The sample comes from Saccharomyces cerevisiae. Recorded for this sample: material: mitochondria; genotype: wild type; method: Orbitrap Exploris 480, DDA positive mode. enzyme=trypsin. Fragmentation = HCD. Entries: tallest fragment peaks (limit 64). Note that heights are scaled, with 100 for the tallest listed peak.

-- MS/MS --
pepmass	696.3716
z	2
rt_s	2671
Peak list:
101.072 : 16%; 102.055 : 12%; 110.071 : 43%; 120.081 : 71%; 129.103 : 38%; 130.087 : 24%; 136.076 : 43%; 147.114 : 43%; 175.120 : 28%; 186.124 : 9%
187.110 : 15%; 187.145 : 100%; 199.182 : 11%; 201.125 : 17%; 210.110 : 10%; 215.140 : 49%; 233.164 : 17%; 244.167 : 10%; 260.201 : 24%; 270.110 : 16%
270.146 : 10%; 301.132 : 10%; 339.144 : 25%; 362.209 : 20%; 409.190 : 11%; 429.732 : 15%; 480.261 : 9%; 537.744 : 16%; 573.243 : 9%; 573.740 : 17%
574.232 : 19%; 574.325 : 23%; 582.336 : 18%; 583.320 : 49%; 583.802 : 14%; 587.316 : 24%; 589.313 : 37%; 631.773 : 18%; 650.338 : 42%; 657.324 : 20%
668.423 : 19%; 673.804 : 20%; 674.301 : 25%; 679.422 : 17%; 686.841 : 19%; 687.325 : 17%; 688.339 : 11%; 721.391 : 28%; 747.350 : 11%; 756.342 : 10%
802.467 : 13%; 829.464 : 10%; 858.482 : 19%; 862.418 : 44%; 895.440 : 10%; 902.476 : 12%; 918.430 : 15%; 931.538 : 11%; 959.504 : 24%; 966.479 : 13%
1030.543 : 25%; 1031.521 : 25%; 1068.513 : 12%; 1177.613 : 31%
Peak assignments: {"147.114": "y1 +K", "260.201": "y2 +L", "574.325": "y5 +GQE", "721.391": "y6 +F", "429.732": "y7 2+ +H", "959.504": "y8 +T", "480.261": "y8 2+", "1030.543": "y9 +A", "1177.613": "y10 +F", "589.313": "y10 2+", "215.140": "b2 +TL", "362.209": "b3 +F", "129.103": "y1-H2O", "130.087": "y1-NH3", "187.145": "a2", "101.072": "imm Q", "102.055": "imm E", "110.071": "imm H", "120.081": "imm F"}
Peptide call: TLFATHFGQELK
P(correct): 99%
Formula: C65H98N16O18; Bond coverage: 8 of 11; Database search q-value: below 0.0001; From protein: DNA mismatch repair protein MSH1, mitochondrial (MSH1, P25846); Organism: Saccharomyces cerevisiae; Observed mass: 1390.729 Da; Residues whose order the peaks leave open: T1-L2, G8-E10